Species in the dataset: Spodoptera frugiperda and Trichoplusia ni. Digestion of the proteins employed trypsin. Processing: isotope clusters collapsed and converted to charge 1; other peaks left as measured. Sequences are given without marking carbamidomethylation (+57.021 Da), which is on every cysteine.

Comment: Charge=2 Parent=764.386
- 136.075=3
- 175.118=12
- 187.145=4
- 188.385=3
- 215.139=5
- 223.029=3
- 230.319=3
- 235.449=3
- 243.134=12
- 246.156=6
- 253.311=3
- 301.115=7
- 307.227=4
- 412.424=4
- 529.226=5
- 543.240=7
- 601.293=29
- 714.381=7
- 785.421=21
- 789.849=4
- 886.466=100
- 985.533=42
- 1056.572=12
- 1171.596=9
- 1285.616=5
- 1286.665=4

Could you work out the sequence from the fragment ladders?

The uncharged mass of the precursor at m/z 764.386 (2+) is 1526.757 Da.

y ladder (C-terminus first), start = water + proton (19.018):
y1 175.118: +156.100 = R
y2 246.156: +71.038 = A
y(n) 601.293: +355.137 = a gap of unknown composition
y(n) 714.381: +113.088 = L/I
y(n) 785.421: +71.040 = A
y(n) 886.466: +101.045 = T
y(n) 985.533: +99.067 = V
y(n) 1056.572: +71.039 = A
y(n) 1171.596: +115.024 = D
MH+ - last y ion: 356.17 = a gap of unknown composition

With a proton (1.007) as the starting point, the b ladder from the N-terminus reads:
b2 243.134: +242.127 = a gap, perhaps E + L/I, or K + N
b(n) 543.240: +300.106 = a gap, perhaps H + Y, or N + W

Joining the ladders at b 243.134 and y 1171.596: 114.04 = N

Result: [gap 242.127]NDAVTAL[gap 355.137]AR, incomplete where a mass is shown. Each L may be isoleucine.

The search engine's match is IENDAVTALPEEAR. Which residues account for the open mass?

242.127 Da is IE, whose residues add up to 242.127.
355.137 Da is PEE, whose residues add up to 355.138.
Its calculated mass is 1526.758 Da, and the precursor gives 1526.757.

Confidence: confident, 99%
Interpreted peaks: 175.118 y1 | 246.156 y2 | 601.293 y5 | 714.381 y6 | 785.421 y7 | 886.466 y8 | 985.533 y9 | 1056.572 y10 | 1171.596 y11 | 243.134 b2 | 543.240 b5 | 215.139 a2 | 301.115 int. NDA